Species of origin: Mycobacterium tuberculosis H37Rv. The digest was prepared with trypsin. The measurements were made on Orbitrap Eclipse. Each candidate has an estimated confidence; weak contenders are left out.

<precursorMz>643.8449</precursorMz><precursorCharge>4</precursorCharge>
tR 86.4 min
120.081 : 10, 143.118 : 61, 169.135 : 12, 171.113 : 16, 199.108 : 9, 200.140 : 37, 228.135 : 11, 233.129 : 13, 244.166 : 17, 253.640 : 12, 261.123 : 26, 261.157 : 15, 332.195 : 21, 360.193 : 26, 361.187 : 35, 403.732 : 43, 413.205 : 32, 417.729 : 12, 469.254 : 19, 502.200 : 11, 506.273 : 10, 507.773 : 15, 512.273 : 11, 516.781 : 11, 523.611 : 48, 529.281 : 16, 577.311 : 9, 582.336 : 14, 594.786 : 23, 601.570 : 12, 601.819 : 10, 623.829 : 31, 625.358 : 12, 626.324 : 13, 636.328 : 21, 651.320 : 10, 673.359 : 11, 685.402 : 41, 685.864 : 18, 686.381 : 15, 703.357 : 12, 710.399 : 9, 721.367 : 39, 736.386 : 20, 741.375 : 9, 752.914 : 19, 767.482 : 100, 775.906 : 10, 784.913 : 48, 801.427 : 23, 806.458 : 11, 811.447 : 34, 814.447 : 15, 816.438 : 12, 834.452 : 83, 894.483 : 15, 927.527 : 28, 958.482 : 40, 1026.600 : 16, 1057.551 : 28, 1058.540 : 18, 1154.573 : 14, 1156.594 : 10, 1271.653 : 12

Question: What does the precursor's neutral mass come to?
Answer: 2571.350 Da. Working: subtract the proton mass 1.00728 from the m/z, then multiply by 4.

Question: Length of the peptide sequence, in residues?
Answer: It has 26 residues.

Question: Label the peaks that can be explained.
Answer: 261.157 [y3], 332.195 [y4], 469.254 [y5], 582.336 [y6], 710.399 [y7], 811.447 [y8], 958.482 [y9], 1057.551 [y10], 529.281 [y10 2+], 1271.653 [y12], 636.328 [y12 2+], 685.864 [y13 2+], 736.386 [y14 2+], 784.913 [y15 2+], 523.611 [y15 3+], 801.427 [y24 3+], 171.113 [b2], 834.452 [b9], 417.729 [b9 2+], 894.483 [y9-CH4SO], 752.914 [y15-CH4SO 2+], 775.906 [y15-H2O 2+], 816.438 [b9-H2O], 143.118 [a2], 806.458 [a9], 199.108 [int(PT)], 413.205 [int(PTVD)], 506.273 [int(PVATH)], 512.273 [int(PTVDV)], 577.311 [int(PVATHA)]

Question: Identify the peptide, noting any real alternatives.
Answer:
* GIPVATHASGIPTVDVVM(+15.99)TQLHAGGK - confident, 99%

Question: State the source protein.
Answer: DNA gyrase subunit B (gyrB, P9WG45), residues 83 to 108.

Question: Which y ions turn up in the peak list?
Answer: y3, y4, y5, y6, y7, y8, y9, y10, y12, y13, y14, y15 and y24.

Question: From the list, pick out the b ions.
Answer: b2 and b9.